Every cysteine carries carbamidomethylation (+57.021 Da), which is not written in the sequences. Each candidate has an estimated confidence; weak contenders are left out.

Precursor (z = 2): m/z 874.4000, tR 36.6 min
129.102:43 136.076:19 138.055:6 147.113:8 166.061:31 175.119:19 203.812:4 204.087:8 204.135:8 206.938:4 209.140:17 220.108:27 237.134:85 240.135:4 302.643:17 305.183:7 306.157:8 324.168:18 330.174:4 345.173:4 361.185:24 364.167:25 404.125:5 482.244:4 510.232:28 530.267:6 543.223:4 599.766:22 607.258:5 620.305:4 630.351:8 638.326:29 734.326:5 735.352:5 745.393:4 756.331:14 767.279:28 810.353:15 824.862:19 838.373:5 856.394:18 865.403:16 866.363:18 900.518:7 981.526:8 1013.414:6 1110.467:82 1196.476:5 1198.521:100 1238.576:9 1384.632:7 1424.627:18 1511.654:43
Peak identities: [(237.134, "b2"), (1110.467, "y9"), (1511.654, "y13"), (129.102, "y1-H2O"), (638.326, "b6"), (510.232, "b5"), (767.279, "y6"), (364.167, "y3"), (824.862, "y14 2+"), (866.363, "y7"), (324.168, "b3"), (1424.627, "y12"), (209.140, "a2"), (865.403, "parent-H2O 2+"), (756.331, "y13 2+"), (1238.576, "y10"), (306.157, "b3-H2O"), (981.526, "b9"), (204.135, "y2"), (147.113, "y1"), (1384.632, "b12"), (1013.414, "y8"), (607.258, "y5"), (404.125, "int CNE"), (620.305, "b6-H2O")]
Possible sequences:
  VHSGEKPFVCNECGK (0.99)
Molecular formula: C73H114N22O24S2
Precursor error: +2.1 ppm
Explained intensity: 59%
Protein: Zinc finger protein 460 (ZNF460, Q14592)
Precursor neutral mass: 1746.785 Da

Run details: Sampled organism(s): Homo sapiens. The study asks which proteins and pathways depend on ARID1A status in ovarian clear cell carcinoma cell lines. ARID1A wild-type OVCA429 cells with or without CRISPR knockout of ARID1A, and ARID1A-mutant OVISE cells with or without doxycycline-induced wild-type ARID1A expression, were compared by label-free proteomics in biological triplicates. Conditions of this sample: strain: OVISE; material: cultured cells; genotype: ARID1A mutant with tet-inducible wild-type ARID1A; treatment: vehicle (DMSO); time: 96 h; medium: RPMI 1640 with 10% fetal calf serum. Digested with trypsin. Method used for fragmentation: HCD.